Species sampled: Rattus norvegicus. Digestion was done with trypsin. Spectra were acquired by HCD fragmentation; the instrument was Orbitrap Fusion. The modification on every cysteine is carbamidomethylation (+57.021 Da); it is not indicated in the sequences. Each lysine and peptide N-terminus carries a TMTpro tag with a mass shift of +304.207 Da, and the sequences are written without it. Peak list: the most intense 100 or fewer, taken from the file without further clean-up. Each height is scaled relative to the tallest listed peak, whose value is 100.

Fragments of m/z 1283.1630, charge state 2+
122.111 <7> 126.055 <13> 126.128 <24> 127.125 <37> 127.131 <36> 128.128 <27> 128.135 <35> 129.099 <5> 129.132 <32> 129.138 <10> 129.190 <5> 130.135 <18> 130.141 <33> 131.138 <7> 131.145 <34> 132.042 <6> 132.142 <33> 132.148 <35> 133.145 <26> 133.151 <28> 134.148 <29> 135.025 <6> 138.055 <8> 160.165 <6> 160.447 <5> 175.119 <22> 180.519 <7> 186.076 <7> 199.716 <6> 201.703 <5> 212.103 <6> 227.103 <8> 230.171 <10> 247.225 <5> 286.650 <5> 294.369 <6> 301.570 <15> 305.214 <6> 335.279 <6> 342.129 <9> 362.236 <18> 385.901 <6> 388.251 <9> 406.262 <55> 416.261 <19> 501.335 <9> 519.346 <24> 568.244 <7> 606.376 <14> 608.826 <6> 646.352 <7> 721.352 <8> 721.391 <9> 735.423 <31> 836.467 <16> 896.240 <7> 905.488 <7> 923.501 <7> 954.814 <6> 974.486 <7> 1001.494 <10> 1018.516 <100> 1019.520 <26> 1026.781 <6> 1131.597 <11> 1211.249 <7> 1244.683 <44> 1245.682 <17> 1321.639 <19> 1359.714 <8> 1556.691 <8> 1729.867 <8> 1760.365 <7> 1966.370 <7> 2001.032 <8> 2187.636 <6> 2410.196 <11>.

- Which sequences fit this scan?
  TLSETSGPEDLIPTSSTEQLR (confidence 99%)

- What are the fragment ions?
    175.119 y1 +R
  416.261 y3 +QL
  646.352 y5 +TE
  1018.516 y9
  1131.597 y10 +I
  1244.683 y11 +L
  1359.714 y12 +D
  1729.867 y16
  406.262 b1 +T
  519.346 b2 +L
  606.376 b3 +S
  735.423 b4 +E
  836.467 b5 +T
  923.501 b6 +S
  1321.639 b10
  1001.494 y9-NH3
  501.335 b2-H2O
  905.488 b6-H2O
  227.103 internal-PE
  342.129 internal-PED
  305.214 whole tag
  126.128 reporter ion
  127.125 reporter ion
  127.131 reporter ion
  128.128 reporter ion
  128.135 reporter ion
  129.132 reporter ion
  129.138 reporter ion
  130.135 reporter ion
  130.141 reporter ion
  131.138 reporter ion
  131.145 reporter ion
  132.142 reporter ion
  132.148 reporter ion
  133.145 reporter ion
  133.151 reporter ion
  134.148 reporter ion
  1019.520 y9 isotope
  1245.682 y11 isotope

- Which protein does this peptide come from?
  Dual E2 ubiquitin-conjugating enzyme/E3 ubiquitin-protein ligase BIRC6 (Birc6, A0A0G2JZ53), residues 2085 to 2105.

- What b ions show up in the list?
  b1, b2, b3, b4, b5, b6 and b10.

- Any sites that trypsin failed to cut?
  None were missed.

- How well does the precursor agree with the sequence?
  With a calculated m/z of 1283.1644, the error comes to -1.1 ppm.